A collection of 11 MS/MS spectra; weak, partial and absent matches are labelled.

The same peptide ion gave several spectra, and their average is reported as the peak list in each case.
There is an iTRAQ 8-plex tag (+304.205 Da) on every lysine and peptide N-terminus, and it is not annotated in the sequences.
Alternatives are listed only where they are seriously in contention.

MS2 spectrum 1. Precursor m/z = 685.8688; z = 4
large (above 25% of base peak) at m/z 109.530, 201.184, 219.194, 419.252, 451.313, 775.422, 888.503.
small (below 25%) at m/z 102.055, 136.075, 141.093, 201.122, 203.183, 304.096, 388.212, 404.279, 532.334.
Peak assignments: imm(E) at 102.055; int(LS) at 201.122; int(GMD) at 304.096; b1 at 419.252; y1 at 451.313; b2 at 532.334; b4 at 775.422; b5 at 888.503
ID: NLQDIIAILGMDELSEDDK (high, 90%)

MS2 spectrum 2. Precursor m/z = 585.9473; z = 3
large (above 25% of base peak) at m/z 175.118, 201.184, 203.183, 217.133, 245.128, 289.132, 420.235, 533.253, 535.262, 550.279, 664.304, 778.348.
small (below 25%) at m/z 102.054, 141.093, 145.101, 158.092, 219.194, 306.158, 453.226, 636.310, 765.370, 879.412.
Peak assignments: imm(E) at 102.054; y1-NH3 at 158.092; y1 at 175.118; int(PF-CO) at 217.133; int(PF) at 245.128; y2-NH3 at 289.132; y2 at 306.158; b1 at 420.235; y3 at 453.226; y4-NH3 at 533.253; b2 at 535.262; y4 at 550.279; a3 at 636.310; b3 at 664.304; y6 at 765.370; b4 at 778.348; y7 at 879.412
ID: DDENVNSQPFMR (very high, 99%)

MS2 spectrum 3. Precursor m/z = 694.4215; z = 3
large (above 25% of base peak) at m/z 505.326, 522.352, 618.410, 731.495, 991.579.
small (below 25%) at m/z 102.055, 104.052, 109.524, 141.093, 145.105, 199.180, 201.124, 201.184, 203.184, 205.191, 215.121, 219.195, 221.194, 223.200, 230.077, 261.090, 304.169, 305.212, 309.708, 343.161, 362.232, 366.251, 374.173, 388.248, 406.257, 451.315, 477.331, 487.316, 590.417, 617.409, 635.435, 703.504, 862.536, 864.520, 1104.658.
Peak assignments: imm(E) at 102.055; imm(M) at 104.052; int(NN(deam)) at 230.077; int(ME) at 261.090; intact tag at 305.212; y3-NH3(2+) at 309.708; int(INN(deam)) at 343.161; int(IME) at 374.173; b1 at 406.257; y1 at 451.315; a2 at 477.331; b2-H2O at 487.316; b2 at 505.326; y2 at 522.352; a3 at 590.417; b3 at 618.410; y3 at 635.435; a4 at 703.504; b4 at 731.495; b5 at 862.536; b6 at 991.579; b7 at 1104.658
ID: TVLIMELINN(deam)IAK (low, 55%); or TVLIMELIN(deam)NIAK (low, 45%)

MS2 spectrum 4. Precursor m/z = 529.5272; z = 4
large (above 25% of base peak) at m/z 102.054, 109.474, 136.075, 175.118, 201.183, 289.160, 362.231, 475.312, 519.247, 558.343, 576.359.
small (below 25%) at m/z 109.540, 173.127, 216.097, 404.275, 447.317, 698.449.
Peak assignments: imm(E) at 102.054; imm(Y) at 136.075; y1 at 175.118; int(NT) at 216.097; y2 at 289.160; b1 at 362.231; a2 at 447.317; b2 at 475.312; y4 at 519.247; b3-H2O at 558.343; b3 at 576.359
ID: GITINTATVEYETENR (high, 90%)

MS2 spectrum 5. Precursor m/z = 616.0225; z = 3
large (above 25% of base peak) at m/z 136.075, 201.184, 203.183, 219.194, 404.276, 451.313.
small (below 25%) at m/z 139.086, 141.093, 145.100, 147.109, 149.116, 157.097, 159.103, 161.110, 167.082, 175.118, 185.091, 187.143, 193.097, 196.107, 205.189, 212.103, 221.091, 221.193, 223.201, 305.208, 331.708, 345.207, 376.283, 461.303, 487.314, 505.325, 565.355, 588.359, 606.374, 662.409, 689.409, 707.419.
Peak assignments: imm(Y) at 136.075; int(SP-CO) at 157.097; int(SP-H2O) at 167.082; int(SP) at 185.091; int(GY-CO) at 193.097; int(PN) at 212.103; int(GY) at 221.091; intact tag at 305.208; y3(2+) at 331.708; a1 at 376.283; b1 at 404.276; y1 at 451.313; b2-H2O at 487.314; b2 at 505.325; y2 at 565.355; b3-H2O at 588.359; b3 at 606.374; y3 at 662.409; b4-H2O at 689.409; b4 at 707.419
ID: VTTTIGYGSPNK (very high, 99%)

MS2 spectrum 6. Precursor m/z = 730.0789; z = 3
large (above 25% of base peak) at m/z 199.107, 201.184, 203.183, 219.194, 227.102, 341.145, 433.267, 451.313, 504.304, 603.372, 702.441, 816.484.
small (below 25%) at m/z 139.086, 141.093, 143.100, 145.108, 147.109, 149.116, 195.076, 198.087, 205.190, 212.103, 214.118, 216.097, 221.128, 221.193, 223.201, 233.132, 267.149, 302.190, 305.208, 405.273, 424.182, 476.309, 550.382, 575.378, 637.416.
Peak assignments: int(NT-H2O) at 198.087; int(PE-CO) at 199.107; int(NP) at 212.103; int(VN) at 214.118; int(NT) at 216.097; int(PE) at 227.102; intact tag at 305.208; int(NPE) at 341.145; a1 at 405.273; b1 at 433.267; y1 at 451.313; a2 at 476.309; b2 at 504.304; y2 at 550.382; a3 at 575.378; b3 at 603.372; y3 at 637.416; b4 at 702.441; b5 at 816.484
ID: QAVVNPENTFFSVK (very high, 99%)

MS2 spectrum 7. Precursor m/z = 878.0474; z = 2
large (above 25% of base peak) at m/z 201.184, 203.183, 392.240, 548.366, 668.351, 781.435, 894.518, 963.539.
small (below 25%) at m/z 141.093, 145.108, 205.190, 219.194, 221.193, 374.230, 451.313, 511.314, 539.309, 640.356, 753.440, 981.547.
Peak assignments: b1 at 392.240; y1 at 451.313; a2 at 511.314; b2 at 539.309; y2 at 548.366; a3 at 640.356; b3 at 668.351; a4 at 753.440; b4 at 781.435; b5 at 894.518; b6-H2O at 963.539; b6 at 981.547
ID: SFELLSLLPK (very high, 99%)

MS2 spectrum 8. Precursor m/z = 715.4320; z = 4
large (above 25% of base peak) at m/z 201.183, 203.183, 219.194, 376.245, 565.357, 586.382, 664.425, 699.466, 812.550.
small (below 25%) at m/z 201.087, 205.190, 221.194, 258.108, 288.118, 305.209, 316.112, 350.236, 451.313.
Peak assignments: int(AE) at 201.087; int(GEA) at 258.108; int(TGE) at 288.118; intact tag at 305.209; int(AED) at 316.112; b1 at 376.245; y1 at 451.313; y2 at 565.357; b3 at 586.382; y3 at 664.425; b4 at 699.466; b5 at 812.550
ID: APLLIIAEDVTGEALATLVVNK (high, 90%)

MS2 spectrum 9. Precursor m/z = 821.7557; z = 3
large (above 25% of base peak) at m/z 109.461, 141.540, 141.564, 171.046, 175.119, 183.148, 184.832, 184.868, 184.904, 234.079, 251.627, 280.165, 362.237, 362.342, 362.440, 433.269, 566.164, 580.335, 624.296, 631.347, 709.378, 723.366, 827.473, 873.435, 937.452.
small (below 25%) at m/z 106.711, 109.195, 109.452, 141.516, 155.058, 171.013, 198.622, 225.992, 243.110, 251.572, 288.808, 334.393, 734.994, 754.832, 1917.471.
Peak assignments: y1 at 175.119; b1 at 362.237; b3 at 624.296; y7 at 631.347; b4 at 723.366; y9 at 827.473; b6 at 937.452
ID: GM(ox)DVVDMGN(deam)PLSVPVGGATLGR (high, 90%)

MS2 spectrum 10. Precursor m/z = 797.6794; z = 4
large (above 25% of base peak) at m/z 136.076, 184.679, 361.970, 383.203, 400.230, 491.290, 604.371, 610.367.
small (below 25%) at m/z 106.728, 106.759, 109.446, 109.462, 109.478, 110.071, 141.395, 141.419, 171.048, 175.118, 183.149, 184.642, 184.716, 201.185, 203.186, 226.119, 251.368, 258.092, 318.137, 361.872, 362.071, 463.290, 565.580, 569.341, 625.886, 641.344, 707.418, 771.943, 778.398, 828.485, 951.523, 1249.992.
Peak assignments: imm(Y) at 136.076; y1 at 175.118; int(PQ) at 226.119; y3-NH3 at 383.203; y3 at 400.230; a1 at 463.290; b1 at 491.290; b4(2+) at 569.341; y5 at 610.367; b5(2+) at 625.886; b6(2+) at 707.418; b7(2+) at 771.943; b8(2+) at 828.485; b10(2+) at 951.523
ID: WVDKIYELMDAVDDYIPIPQR (very high, 99%)

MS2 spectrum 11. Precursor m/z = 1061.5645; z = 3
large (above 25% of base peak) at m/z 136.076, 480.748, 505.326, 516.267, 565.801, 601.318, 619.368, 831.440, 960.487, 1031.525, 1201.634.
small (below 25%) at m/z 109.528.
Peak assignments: imm(Y) at 136.076; b2 at 505.326; b3 at 619.368; b5 at 831.440; b6 at 960.487; b7 at 1031.525; b9 at 1201.634
ID: SINPDEAVAYGAAVQAAILSGEGNEK (low, 60%); or another sequence or form (low, 40%)

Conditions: The sample derives from Arabidopsis thaliana. Fragmentation was done with HCD.